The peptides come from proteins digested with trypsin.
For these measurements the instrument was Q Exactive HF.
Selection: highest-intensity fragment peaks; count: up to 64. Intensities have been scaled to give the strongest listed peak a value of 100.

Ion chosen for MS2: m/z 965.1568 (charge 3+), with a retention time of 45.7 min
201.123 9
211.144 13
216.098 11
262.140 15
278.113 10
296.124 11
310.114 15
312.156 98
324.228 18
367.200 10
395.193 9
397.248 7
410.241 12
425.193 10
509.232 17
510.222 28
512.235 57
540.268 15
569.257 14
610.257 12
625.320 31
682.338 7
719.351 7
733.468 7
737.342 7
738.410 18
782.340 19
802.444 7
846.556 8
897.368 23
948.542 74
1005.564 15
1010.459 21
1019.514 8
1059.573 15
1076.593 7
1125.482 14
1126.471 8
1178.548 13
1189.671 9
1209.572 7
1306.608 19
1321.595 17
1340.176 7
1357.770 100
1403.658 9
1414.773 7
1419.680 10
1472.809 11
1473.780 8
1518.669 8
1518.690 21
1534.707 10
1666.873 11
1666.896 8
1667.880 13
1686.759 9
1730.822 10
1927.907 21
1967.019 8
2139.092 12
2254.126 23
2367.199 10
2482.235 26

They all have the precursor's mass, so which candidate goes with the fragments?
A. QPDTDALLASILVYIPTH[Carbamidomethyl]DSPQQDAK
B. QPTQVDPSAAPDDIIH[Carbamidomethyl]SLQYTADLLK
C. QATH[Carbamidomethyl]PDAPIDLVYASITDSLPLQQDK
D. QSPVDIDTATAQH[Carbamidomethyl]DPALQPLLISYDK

D, which is QSPVDIDTATAQH[Carbamidomethyl]DPALQPLLISYDK.

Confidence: strong, 90%
Peak annotations:
201.123 IS internal
211.144 PL internal
216.098 b2
262.140 y2
296.124 b3-NH3
310.114 H[Carbamidomethyl]D internal
312.156 PVD internal
324.228 PLL internal
395.193 b4-NH3
410.241 PALQ internal
509.232 b5-H2O
510.222 b5-NH3
512.235 y4
540.268 PVDID internal
625.320 y5
737.342 b7-H2O
738.410 y6
948.542 y8
1019.514 y18(2+)
1059.573 y9-NH3
1076.593 y9
1189.671 y10
1209.572 b12-H2O
1357.770 y12
1403.658 b13-H2O
1472.809 y13
1518.690 b14-H2O
1666.873 y14
1667.880 y14 isotope
1686.759 b16-H2O
1927.907 b18-H2O
1967.019 y17
2139.092 y19
2254.126 y20
2367.199 y21
2482.235 y22